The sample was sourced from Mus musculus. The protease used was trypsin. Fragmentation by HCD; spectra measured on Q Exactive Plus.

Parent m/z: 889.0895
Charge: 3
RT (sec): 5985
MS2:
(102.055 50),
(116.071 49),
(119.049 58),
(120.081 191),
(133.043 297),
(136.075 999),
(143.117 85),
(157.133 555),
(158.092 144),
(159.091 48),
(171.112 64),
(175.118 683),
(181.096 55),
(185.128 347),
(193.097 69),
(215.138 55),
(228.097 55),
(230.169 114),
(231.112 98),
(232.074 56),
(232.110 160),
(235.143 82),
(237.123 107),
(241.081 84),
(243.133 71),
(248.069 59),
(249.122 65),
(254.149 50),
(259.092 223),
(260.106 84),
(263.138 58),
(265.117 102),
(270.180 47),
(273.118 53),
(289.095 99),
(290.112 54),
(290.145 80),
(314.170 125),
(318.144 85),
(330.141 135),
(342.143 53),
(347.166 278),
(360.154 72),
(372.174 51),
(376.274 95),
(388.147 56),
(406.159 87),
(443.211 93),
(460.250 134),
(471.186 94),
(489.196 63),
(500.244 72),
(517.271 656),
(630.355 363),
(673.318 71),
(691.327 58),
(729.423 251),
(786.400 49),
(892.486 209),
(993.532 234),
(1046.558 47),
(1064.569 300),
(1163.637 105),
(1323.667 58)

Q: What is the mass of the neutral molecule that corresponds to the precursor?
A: 2664.247 Da, from (m/z − 1.00728) × 3.

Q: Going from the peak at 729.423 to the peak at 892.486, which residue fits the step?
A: With a residue mass of 163.063, tyrosine (Y) matches the gap of 163.063.

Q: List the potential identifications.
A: AIEEFTLSC(cam)AGYC(cam)VATYVLGIGDR - confident

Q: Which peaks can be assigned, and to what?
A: 175.118 [y1], 290.145 [y2], 347.166 [y3], 460.250 [y4], 517.271 [y5], 630.355 [y6], 729.423 [y7], 892.486 [y8], 993.532 [y9], 1064.569 [y10], 1163.637 [y11], 1323.667 [y12], 185.128 [b2], 314.170 [b3], 443.211 [b4], 691.327 [b6], 158.092 [y1-17], 273.118 [y2-17], 330.141 [y3-17], 500.244 [y5-17], 1046.558 [y10-18], 673.318 [b6-18], 786.400 [b7-18], 157.133 [a2], 143.117 [int VA-28], 171.112 [int VA], 215.138 [int TL], 231.112 [int FT-18], 232.074 [int C(cam)A], 232.110 [int C(cam)V-28], 235.143 [int YV-28], 237.123 [int TY-28], 241.081 [int EE-18], 243.133 [int IE], 248.069 [int SC(cam)], 249.122 [int FT], 259.092 [int EE], 260.106 [int C(cam)V], 263.138 [int YV], 265.117 [int TY], 270.180 [int VLG], 289.095 [int C(cam)AG], 372.174 [int IEE], 388.147 [int EEF-18], 406.159 [int EEF], 102.055 [E immonium], 120.081 [F immonium], 133.043 [C(cam) immonium], 136.075 [Y immonium]

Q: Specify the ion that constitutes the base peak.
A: The ion Y immonium gives the peak at m/z 136.075; it corresponds to the immonium ion of tyrosine.